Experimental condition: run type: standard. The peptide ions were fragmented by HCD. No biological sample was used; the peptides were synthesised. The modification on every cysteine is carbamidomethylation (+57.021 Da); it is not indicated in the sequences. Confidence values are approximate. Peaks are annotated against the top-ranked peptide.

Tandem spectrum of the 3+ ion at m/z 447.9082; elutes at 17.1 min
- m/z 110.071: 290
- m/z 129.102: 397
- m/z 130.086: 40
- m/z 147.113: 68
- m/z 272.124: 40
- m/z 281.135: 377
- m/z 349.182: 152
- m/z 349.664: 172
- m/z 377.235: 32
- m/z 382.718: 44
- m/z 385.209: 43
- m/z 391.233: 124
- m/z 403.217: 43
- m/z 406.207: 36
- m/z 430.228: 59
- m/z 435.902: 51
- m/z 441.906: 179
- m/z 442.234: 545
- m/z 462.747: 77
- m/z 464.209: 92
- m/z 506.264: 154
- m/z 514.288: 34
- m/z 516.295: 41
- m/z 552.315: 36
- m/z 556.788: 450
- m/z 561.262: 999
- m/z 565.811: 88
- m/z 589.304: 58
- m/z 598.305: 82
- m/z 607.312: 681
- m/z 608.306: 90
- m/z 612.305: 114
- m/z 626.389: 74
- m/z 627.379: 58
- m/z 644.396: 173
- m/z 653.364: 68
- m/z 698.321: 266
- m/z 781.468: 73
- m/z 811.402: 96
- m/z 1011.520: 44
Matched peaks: 349.182 y3 +SSR; 464.209 y4 +D; 561.262 y5 +P; 281.135 y5^2+; 698.321 y6 +H; 349.664 y6^2+; 811.402 y7 +L; 406.207 y7^2+; 462.747 y8^2+ +L; 1011.520 y9 +S; 506.264 y9^2+; 556.788 y10^2+ +T; 607.312 y11^2+ +T; 644.396 b6; 391.233 b7^2+ +H; 598.305 y11-18^2+; 514.288 b5-17; 626.389 b6-18; 382.718 b7-17^2+; 441.906 prec-18^3+; 442.234 prec-17^3+; 403.217 internal TTSL; 110.071 H immonium
Candidate sequences:
  KTTSLLHPDSSR [99%]
Modified residues: none
Theoretical neutral mass: 1340.7048 Da
Error: -1.5 ppm
Matched intensity: 79%